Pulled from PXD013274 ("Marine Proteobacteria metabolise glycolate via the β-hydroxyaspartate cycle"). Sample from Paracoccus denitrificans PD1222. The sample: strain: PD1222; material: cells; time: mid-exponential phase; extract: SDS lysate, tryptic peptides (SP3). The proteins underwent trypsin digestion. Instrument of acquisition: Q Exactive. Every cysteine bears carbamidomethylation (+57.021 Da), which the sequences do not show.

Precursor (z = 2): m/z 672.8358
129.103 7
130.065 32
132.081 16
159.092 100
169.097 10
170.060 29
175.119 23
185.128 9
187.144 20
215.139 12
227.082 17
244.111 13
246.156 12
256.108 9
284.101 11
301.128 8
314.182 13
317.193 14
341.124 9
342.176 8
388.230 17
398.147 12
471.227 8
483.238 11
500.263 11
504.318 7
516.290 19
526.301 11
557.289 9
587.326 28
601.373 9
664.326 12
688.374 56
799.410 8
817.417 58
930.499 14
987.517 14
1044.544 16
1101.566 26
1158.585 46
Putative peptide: WGGGGLETAQAAAR - 99%
Modifications: none | Chemical formula: C57H89N19O19 | Taxon: Paracoccus denitrificans | Observed mass: 1343.657 Da
Identified fragments:
| m/z | ion |
|---|---|
| 175.119 | y1 +R |
| 246.156 | y2 +A |
| 317.193 | y3 +A |
| 388.230 | y4 +A |
| 516.290 | y5 +Q |
| 587.326 | y6 +A |
| 688.374 | y7 +T |
| 817.417 | y8 +E |
| 930.499 | y9 +L |
| 987.517 | y10 +G |
| 1044.544 | y11 +G |
| 1101.566 | y12 +G |
| 1158.585 | y13 +G |
| 244.111 | b2 +WG |
| 301.128 | b3 +G |
| 799.410 | y8-H2O |
| 664.326 | parent-NH3 2+ |
| 342.176 | internal-AQAA |
| 159.092 | W immonium |